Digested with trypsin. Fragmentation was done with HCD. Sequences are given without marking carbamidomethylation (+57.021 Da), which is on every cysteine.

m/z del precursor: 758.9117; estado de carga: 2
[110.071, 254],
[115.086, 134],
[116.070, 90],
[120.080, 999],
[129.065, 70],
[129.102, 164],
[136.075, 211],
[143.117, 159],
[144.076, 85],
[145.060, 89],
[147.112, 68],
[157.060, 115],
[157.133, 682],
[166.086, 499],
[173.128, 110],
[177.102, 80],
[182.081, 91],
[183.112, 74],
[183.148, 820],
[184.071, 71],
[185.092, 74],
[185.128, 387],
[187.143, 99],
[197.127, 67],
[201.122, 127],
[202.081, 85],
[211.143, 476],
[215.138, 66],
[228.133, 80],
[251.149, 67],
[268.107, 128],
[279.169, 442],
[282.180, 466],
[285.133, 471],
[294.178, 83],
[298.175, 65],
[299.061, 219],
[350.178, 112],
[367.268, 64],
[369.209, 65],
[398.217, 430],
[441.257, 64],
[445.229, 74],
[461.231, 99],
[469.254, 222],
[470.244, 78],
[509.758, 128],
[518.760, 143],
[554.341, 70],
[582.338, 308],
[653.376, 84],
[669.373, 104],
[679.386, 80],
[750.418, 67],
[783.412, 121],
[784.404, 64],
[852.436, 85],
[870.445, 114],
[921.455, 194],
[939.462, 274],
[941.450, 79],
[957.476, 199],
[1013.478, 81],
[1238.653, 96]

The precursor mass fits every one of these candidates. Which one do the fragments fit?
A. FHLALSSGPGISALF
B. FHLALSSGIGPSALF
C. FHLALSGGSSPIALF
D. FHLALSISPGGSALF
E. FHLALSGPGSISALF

C, sequence FHLALSGGSSPIALF.

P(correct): 0.99
Labelled peaks:
166.09 y1
279.17 y2
285.13 b2
398.22 b3
469.25 b4
582.34 b5
669.37 b6
783.41 b8
870.45 b9
957.48 b10
1238.65 b13
852.44 b9-H2O
939.46 b10-H2O
518.76 b11-H2O^2
441.26 a4
554.34 a5
145.06 int SG
157.13 int LA-CO
173.13 int LS-CO
183.11 int LS-H2O
183.15 int PI-CO
184.07 int SGG-H2O
185.09 int SP
185.13 int LA
201.12 int LS
202.08 int SGG
211.14 int PI
251.15 int HL
282.18 int PIA
298.18 int SPI
369.21 int SPIA
110.07 immonium H
120.08 immonium F